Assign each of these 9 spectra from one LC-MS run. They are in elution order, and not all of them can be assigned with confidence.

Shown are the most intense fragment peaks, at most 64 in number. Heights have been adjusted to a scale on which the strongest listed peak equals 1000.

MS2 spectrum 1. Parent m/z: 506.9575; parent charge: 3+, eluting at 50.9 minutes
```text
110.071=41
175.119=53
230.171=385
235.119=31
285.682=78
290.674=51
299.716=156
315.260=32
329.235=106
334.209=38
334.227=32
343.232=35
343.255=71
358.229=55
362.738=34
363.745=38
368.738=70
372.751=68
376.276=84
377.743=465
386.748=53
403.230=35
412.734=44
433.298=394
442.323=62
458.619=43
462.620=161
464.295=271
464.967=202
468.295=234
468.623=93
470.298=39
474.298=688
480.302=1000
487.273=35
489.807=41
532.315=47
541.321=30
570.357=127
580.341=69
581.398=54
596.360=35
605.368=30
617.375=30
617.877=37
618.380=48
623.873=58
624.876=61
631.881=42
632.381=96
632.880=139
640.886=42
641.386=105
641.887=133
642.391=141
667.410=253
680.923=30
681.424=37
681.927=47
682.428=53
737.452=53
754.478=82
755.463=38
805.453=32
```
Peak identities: 474.298 is prec-H3PO4(3+) | 377.743 is b5-H3PO4(2+) | 433.298 is y2 | 230.171 is cleaved tag | 667.410 is y4 | 299.716 is b3(2+) | 570.357 is y3 | 376.276 is y1 | 754.478 is b5-H3PO4 | 285.682 is y3(2+) | 343.255 is b1 | 442.323 is b2 | 581.398 is b3-NH3 | 110.071 is immonium H | 334.209 is y4(2+) | 343.232 is b4(2+) | 315.260 is a1 | 334.227 is b4-H2O(2+)
Potential peptides:
1. (+229.16)-LVRSS(+79.97)PHGK(+229.16) [moderate]
2. (+229.16)-LVRS(+79.97)SPHGK(+229.16) [very weak]
The site of the modification is ambiguous.
Taxon: Mus musculus

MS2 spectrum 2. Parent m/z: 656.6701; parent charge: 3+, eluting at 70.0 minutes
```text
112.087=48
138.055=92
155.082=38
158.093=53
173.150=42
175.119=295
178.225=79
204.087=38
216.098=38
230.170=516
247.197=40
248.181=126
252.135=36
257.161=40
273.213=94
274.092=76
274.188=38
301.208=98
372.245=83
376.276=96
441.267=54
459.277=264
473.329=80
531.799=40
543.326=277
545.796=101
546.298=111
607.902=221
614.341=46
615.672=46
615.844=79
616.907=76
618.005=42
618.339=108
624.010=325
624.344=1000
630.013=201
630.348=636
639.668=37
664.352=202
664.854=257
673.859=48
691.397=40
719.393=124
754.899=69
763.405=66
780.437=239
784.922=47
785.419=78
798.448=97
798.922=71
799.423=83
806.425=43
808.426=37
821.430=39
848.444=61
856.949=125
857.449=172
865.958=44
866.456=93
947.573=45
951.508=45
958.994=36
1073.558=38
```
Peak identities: 230.170 is cleaved tag | 624.010 is prec-H3PO4(3+) | 175.119 is y1 | 543.326 is y5 | 459.277 is b3 | 664.854 is b11-H3PO4(2+) isotope | 780.437 is y8-H3PO4 | 664.352 is b11-H3PO4(2+) | 719.393 is b5 | 546.298 is b8(2+) isotope | 545.796 is b8(2+) | 301.208 is b1 | 273.213 is a1 | 799.423 is b14-H3PO4(2+) isotope | 372.245 is b2 | 798.922 is b14-H3PO4(2+) | 763.405 is b13-H3PO4(2+) | 441.267 is b3-H2O | 158.093 is y1-NH3 | 112.087 is immonium R-NH3 | 806.425 is b6 | 691.397 is a5 | 257.161 is y2-NH3 | 1073.558 is b8-NH3 | 274.188 is y2
Potential peptides:
1. (+229.16)-AASPYSQRPAS(+79.97)PTAVR [very strong]
Modifications: a TMT 6/10/11-plex tag on the N-terminus and phosphorylation on S11
Elemental formula: C79[13C]4H136N24[15N]O28P
Matched intensity: 45%
Taxon: Mus musculus

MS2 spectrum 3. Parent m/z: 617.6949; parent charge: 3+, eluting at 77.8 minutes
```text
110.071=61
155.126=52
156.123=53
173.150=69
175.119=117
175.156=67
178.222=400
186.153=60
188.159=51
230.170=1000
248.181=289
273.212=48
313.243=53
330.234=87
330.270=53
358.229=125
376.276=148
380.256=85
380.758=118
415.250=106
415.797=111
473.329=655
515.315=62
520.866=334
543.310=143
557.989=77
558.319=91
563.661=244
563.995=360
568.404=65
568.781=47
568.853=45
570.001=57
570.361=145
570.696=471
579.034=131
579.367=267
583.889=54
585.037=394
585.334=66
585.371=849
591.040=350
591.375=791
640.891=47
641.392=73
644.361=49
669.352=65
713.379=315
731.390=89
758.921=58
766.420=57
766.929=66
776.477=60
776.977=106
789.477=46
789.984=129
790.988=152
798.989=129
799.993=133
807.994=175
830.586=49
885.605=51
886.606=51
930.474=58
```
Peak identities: 230.170 is cleaved tag | 473.329 is y2 | 585.037 is prec-H3PO4(3+) | 520.866 is y5(2+) | 713.379 is b5-H3PO4 | 376.276 is y1 | 543.310 is b3 | 358.229 is b1 | 415.797 is y3(2+) | 415.250 is b2 | 330.234 is a1 | 641.392 is b8-H3PO4(2+) isotope | 568.404 is int. PIK(+229.16) | 515.315 is a3 | 830.586 is y3 | 644.361 is b4 | 640.891 is b8-H3PO4(2+)
Potential peptides:
1. (+229.16)-QGQTS(+79.97)PIK(+229.16)PK(+229.16) [strong]
Modifications: a TMT 6/10/11-plex tag on the N-terminus, phosphorylation on S5, a TMT 6/10/11-plex tag on K8 and a TMT 6/10/11-plex tag on K10
Elemental formula: C71[13C]12H143N17[15N]3O24P
Matched intensity: 35%
Taxon: Mus musculus

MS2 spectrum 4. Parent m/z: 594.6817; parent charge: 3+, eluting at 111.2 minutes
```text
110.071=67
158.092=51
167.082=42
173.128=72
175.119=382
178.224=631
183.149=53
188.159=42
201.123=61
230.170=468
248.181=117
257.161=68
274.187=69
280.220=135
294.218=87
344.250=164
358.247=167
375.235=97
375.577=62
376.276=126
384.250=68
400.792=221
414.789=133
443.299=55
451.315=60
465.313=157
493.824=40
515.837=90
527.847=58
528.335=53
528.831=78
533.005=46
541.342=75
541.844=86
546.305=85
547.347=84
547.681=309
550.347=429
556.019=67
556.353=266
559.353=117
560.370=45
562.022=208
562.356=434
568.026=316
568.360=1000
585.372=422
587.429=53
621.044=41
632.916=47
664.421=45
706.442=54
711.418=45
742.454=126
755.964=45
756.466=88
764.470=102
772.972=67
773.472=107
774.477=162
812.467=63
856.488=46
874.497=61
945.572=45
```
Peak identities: 230.170 is cleaved tag | 550.347 is b6-H3PO4(2+) | 585.372 is y5 | 175.119 is y1 | 562.022 is prec-H3PO4(3+) | 358.247 is b2(2+) | 465.313 is b4(2+) | 414.789 is b3(2+) | 375.235 is y3 | 515.837 is b5(2+) | 294.218 is b1(2+) | 274.187 is y2 | 257.161 is y2-NH3 | 587.429 is b1 | 158.092 is y1-NH3 | 856.488 is y8-H3PO4
Potential peptides:
1. (+229.16)-K(+229.16)QITTS(+79.97)PITVR [very strong]
Modifications: a TMT 6/10/11-plex tag on the N-terminus, a TMT 6/10/11-plex tag on K1 and phosphorylation on S6
Elemental formula: C70[13C]8H139N18[15N]2O24P
Matched intensity: 32%
Taxon: Mus musculus

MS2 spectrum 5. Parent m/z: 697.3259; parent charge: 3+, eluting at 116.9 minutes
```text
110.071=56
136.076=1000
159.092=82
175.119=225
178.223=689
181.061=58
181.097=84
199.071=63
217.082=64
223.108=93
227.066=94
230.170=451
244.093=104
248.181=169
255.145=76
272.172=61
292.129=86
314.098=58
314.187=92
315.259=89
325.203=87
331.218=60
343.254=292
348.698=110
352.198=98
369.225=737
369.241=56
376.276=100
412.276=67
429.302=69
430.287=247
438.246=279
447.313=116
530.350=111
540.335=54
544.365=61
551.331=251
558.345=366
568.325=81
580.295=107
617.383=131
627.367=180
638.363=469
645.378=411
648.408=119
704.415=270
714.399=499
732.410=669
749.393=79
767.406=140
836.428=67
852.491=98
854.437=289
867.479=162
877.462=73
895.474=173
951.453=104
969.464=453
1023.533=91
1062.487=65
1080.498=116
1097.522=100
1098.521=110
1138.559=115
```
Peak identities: 136.076 is immonium Y | 369.225 is y3 | 732.410 is b5 | 714.399 is b5-H2O | 638.363 is y6-H3PO4 | 969.464 is y9-H3PO4 | 230.170 is cleaved tag | 645.378 is b4 | 558.345 is b3 | 343.254 is b1 | 854.437 is y8-H3PO4 | 438.246 is y4-H3PO4 | 704.415 is a5 | 551.331 is y5-H3PO4 | 430.287 is b2 | 175.119 is y1 | 627.367 is b4-H2O | 895.474 is b6 | 867.479 is a6 | 767.406 is y7-H3PO4 | 617.383 is a4 | 1138.559 is b8 | 530.350 is a3 | 1098.521 is y10-H3PO4 isotope | 244.093 is int. QD | 1097.522 is y10-H3PO4 | 352.198 is y3-NH3 | 1023.533 is b7 | 315.259 is a1 | 292.129 is int. YQ | 255.145 is y2-NH3 | 877.462 is b6-H2O | 412.276 is b2-H2O | 217.082 is int. SE | 199.071 is int. SE-H2O | 272.172 is y2 | 540.335 is b3-H2O
Potential peptides:
1. (+229.16)-LSQSSYQDSESLS(+79.97)PPR [very strong]
Modifications: a TMT 6/10/11-plex tag on the N-terminus and phosphorylation on S13
Elemental formula: C82[13C]4H138N22[15N]O35P
Matched intensity: 75%
Taxon: Mus musculus

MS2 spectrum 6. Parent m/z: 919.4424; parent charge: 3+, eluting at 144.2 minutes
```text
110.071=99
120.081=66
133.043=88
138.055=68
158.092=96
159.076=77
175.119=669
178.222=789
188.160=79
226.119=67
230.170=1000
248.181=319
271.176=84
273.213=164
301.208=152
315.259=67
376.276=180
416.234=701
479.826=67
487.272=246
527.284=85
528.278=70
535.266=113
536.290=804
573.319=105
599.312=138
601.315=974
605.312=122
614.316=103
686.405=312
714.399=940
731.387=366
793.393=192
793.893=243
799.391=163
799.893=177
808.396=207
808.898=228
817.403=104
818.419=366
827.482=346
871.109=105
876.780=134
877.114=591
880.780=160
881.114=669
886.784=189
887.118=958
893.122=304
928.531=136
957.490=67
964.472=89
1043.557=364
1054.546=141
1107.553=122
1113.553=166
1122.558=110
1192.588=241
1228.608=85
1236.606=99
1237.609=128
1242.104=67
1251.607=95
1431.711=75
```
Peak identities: 230.170 is cleaved tag | 601.315 is b4 | 714.399 is b5 | 536.290 is y9(2+) | 416.234 is b2 | 175.119 is y1 | 818.419 is y7 | 731.387 is y6 | 1043.557 is b8 | 827.482 is b6 | 686.405 is a5 | 487.272 is b3 | 808.898 is y15-H3PO4(2+) isotope | 808.396 is y15-H3PO4(2+) | 886.784 is prec-H3PO4(3+) | 273.213 is a1 | 301.208 is b1 | 1054.546 is y9-NH3 | 928.531 is b7 | 535.266 is y4 | 573.319 is a4 | 614.316 is y11-H3PO4(2+) | 158.092 is y1-NH3 | 133.043 is immonium C(cam) | 527.284 is y9-H2O(2+) | 271.176 is y2-NH3 | 159.076 is int. TG | 1431.711 is b12 | 957.490 is y8-NH3
Potential peptides:
1. (+229.16)-ADANLLTDTGTESS(+79.97)PRSPVC(+57.02)SLR [strong]
Modifications: a TMT 6/10/11-plex tag on the N-terminus, phosphorylation on S14 and carbamidomethylation on C20
Elemental formula: C107[13C]4H188N32[15N]O44PS
Matched intensity: 56%
Taxon: Mus musculus

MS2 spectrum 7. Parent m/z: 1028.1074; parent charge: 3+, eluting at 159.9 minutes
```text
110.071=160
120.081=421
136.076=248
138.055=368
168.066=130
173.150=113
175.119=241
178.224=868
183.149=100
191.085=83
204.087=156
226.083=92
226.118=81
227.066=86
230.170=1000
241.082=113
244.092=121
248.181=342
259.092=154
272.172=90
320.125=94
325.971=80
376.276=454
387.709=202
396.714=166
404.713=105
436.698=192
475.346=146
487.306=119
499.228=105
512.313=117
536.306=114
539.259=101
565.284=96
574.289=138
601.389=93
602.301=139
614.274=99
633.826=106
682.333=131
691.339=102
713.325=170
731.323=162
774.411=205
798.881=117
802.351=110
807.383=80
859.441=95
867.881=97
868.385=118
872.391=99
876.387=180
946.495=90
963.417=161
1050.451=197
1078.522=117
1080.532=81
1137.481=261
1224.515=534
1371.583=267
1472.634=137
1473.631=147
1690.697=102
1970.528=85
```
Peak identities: 230.170 is cleaved tag | 1224.515 is y12 | 120.081 is immonium F | 1371.583 is y13 | 1137.481 is y11 | 136.076 is immonium Y | 175.119 is y1 | 774.411 is b5-H3PO4 | 387.709 is b5-H3PO4(2+) | 1050.451 is y10 | 436.698 is b5(2+) | 876.387 is y8 | 713.325 is y7 | 731.323 is b12-H2O(2+) | 963.417 is y9 | 1473.631 is y14 isotope | 574.289 is b10-H3PO4(2+) | 1472.634 is y14 | 512.313 is b3-H3PO4 | 691.339 is b12-H3PO4(2+) | 1690.697 is y16 | 539.259 is y5 | 614.274 is b10-H2O(2+) | 872.391 is b5 | 946.495 is b7-H3PO4 | 807.383 is b14-H3PO4(2+)
Potential peptides:
1. (+229.16)-RGS(+79.97)FDATGSGFSMTFSSSSYSSSGYGR [very strong]
Modifications: a TMT 6/10/11-plex tag on the N-terminus and phosphorylation on S3
Elemental formula: C125[13C]4H190N34[15N]O49PS
Matched intensity: 49%
Taxon: Mus musculus

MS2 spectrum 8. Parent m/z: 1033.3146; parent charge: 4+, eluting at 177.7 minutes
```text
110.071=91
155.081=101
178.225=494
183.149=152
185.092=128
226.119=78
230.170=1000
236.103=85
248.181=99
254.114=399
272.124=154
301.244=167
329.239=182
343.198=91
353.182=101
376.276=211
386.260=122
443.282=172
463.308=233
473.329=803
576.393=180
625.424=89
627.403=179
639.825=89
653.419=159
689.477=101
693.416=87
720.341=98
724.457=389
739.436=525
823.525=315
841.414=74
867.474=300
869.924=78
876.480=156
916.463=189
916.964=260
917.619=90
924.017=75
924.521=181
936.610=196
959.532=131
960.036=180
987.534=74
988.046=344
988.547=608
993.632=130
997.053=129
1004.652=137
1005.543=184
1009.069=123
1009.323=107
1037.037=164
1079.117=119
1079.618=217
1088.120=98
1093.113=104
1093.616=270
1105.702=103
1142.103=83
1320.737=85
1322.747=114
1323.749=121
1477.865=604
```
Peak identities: 230.170 is cleaved tag | 473.329 is y2 | 988.547 is b19-H3PO4(2+) isotope | 1477.865 is y10 | 739.436 is y10(2+) | 254.114 is int. PSS-H2O | 724.457 is b6 | 988.046 is b19-H3PO4(2+) | 823.525 is b7 | 867.474 is b16-H3PO4(2+) | 916.964 is b16(2+) isotope | 376.276 is y1 | 936.610 is b8 | 916.463 is b16(2+) | 329.239 is b1 | 924.521 is y14(2+) | 960.036 is b18-H3PO4(2+) isotope | 443.282 is b3 | 301.244 is a1 | 1037.037 is b19(2+) | 653.419 is b5 | 272.124 is int. PSS | 1004.652 is y5 | 959.532 is b18-H3PO4(2+) | 993.632 is b9 | 185.092 is int. PS | 386.260 is b2 | 1093.113 is b21-H3PO4(2+) | 1105.702 is y6 | 155.081 is int. GP | 917.619 is y4 | 625.424 is a5 | 1142.103 is b21(2+) | 226.119 is int. AGP | 924.017 is b17-H3PO4(2+)
Potential peptides:
1. (+229.16)-VGGPLAVLGPS(+79.97)RSSEDLAGPLPSSVPSSTTSSK(+229.16)PK(+229.16) [very weak]
2. (+229.16)-VGGPLAVLGPSRSS(+79.97)EDLAGPLPSSVPSSTTSSK(+229.16)PK(+229.16) [very weak]
3. (+229.16)-VGGPLAVLGPSRS(+79.97)SEDLAGPLPSSVPSSTTSSK(+229.16)PK(+229.16) [very weak]
The site of the modification is ambiguous.
Taxon: Mus musculus

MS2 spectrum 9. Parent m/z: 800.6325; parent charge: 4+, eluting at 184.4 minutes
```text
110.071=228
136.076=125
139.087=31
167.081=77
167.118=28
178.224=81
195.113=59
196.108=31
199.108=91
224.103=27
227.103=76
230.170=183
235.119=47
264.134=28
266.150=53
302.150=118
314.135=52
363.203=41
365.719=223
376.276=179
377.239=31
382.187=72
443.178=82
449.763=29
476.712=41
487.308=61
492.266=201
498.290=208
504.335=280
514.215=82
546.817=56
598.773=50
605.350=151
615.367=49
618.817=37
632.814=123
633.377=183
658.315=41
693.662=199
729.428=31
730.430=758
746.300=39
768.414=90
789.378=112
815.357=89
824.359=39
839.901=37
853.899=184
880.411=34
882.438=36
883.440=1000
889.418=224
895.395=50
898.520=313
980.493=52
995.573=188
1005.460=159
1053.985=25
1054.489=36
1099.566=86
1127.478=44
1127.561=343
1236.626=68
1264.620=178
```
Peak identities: 883.440 is b5 | 730.430 is y4 | 1127.561 is b7 | 898.520 is y6 | 504.335 is y2 | 110.071 is immonium H | 889.418 is b13(2+) | 365.719 is y4(2+) | 498.290 is y7(2+) | 492.266 is b2 | 995.573 is y7 | 853.899 is b12(2+) | 230.170 is cleaved tag | 633.377 is y3 | 376.276 is y1 | 1264.620 is b8 | 1005.460 is b15-H3PO4(2+) | 605.350 is b3 | 136.076 is immonium Y | 632.814 is b8(2+) | 789.378 is b11(2+) | 199.108 is int. PT | 768.414 is b4 | 1099.566 is a7 | 514.215 is int. PTDEA | 443.178 is int. PTDE | 227.103 is int. PE | 382.187 is int. PFH | 1236.626 is a8 | 487.308 is y2-NH3 | 195.113 is int. PP | 546.817 is y8(2+) | 266.150 is int. PPA | 314.135 is int. PTD | 980.493 is b6 | 615.367 is y3-H2O | 235.119 is int. HP | 363.203 is int. PPPA | 1054.489 is b16-H3PO4(2+) isotope | 880.411 is b13-H2O(2+) | 377.239 is b1 | 449.763 is y6(2+) | 167.118 is int. PP-CO | 1053.985 is b16-H3PO4(2+)
Potential peptides:
1. (+229.16)-FDIYDPFHPTDEAYS(+79.97)PPPAPEQK(+229.16) [very strong]
Modifications: a TMT 6/10/11-plex tag on the N-terminus, phosphorylation on S15 and a TMT 6/10/11-plex tag on K23
Elemental formula: C140[13C]8H210N29[15N]2O46P
Matched intensity: 86%
Taxon: Mus musculus

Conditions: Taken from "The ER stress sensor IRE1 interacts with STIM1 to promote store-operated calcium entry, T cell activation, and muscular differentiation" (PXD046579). Sampled organism(s): Mus musculus. Sample conditions: strain: mouse embryonic fibroblasts; material: cells; medium: 25 mM glucose medium; extract: Fe-NTA phosphopeptide enrichment; mixed genotypes: IRE1 knockout and IRE1 knockout with IRE1-HA re-expression. Proteolysis: trypsin. The instrument in this experiment was Orbitrap Fusion Lumos; ions were fragmented by HCD.